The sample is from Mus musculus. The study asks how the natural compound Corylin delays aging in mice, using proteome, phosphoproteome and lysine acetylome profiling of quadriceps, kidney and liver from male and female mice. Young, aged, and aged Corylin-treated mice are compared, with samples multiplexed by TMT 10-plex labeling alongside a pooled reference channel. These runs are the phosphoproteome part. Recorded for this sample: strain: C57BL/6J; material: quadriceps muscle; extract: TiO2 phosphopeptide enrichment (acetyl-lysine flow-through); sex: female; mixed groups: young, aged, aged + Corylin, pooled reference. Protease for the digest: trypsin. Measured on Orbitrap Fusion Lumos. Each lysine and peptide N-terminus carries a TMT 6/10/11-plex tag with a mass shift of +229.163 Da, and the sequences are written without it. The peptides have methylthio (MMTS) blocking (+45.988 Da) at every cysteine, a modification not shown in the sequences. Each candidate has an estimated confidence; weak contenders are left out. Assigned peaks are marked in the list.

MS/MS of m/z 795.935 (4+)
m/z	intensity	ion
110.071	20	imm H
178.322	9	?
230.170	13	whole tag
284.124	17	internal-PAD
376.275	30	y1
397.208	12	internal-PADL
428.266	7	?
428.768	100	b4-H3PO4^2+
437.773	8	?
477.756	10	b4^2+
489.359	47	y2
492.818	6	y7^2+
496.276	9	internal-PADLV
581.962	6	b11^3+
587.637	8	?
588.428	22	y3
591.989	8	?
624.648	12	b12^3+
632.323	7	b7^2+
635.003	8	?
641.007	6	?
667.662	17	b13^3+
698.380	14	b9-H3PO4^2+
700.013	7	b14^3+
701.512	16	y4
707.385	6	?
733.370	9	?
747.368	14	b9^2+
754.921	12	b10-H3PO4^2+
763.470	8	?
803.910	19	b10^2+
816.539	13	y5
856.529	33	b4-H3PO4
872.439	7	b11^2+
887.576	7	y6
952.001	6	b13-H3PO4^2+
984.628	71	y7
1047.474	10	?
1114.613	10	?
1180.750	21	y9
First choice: GEKT(+79.97)PPDTELHQEPVPADLVLK (secure, 99%)
Modifications: phosphorylation on T4
Calculated monoisotopic mass: 3179.7088 Da
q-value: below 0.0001
Neutral mass: 3179.711 Da